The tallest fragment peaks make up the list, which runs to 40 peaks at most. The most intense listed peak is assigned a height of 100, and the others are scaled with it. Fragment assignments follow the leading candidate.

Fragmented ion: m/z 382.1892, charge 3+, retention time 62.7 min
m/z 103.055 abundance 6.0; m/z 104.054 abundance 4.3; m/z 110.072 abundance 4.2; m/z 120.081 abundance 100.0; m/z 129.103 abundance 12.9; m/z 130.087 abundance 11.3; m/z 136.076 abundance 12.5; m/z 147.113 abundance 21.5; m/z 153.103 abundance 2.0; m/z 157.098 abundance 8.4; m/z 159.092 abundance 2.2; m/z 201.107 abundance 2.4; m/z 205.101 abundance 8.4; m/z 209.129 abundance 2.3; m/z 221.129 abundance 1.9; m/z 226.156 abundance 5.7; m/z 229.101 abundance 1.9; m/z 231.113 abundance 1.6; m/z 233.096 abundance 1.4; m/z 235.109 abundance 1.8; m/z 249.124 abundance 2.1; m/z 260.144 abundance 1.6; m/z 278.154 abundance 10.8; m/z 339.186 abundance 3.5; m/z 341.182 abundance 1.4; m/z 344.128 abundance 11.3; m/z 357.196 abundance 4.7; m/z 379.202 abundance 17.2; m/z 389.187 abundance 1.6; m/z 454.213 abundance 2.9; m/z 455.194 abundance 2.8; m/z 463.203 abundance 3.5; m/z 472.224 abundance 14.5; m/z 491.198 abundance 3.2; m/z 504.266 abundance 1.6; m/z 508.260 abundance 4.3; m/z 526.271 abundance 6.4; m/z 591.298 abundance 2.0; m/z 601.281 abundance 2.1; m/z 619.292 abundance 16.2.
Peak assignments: y1 +K at 147.113, y2 +M at 278.154, y3 +T at 379.202, y4 +F at 526.271, b2 +KP at 226.156, b3 +M at 357.196, b4 +D at 472.224, b5 +F at 619.292, y1-H2O at 129.103, y1-NH3 at 130.087, y2-H2O at 260.144, y4-H2O at 508.260, b2-NH3 at 209.129, b3-H2O at 339.186, b4-H2O at 454.213, b4-NH3 at 455.194, b5-H2O at 601.281, a5 at 591.298, int PM-CO at 201.107, int TM-CO at 205.101, int FT-CO at 221.129, int PM at 229.101, int FT-H2O at 231.113, int TM at 233.096, int FT at 249.124, int PMD at 344.128, int PMDF at 491.198, imm(M) at 104.054, imm(F) at 120.081
Candidates: {"KPMDFFTMK": 0.99}
PTMs: none | Formula: C53H81N11O13S2 | Calculated mass: 1143.5457 Da | Precursor error: +0.1 ppm | Intensity explained: 86% | Bonds covered: 7 of 8 | Protein match: Peregrin (BRPF1, P55201) | Species: Homo sapiens | Observed mass: 1143.546 Da | Stretches of unproven order: K1-P2

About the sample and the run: This sample is of Homo sapiens origin. Conditions of this sample: material: bladder tissue; method: LC-MS/MS, Q Exactive HF. Digestion enzyme: trypsin. Method used for fragmentation: HCD.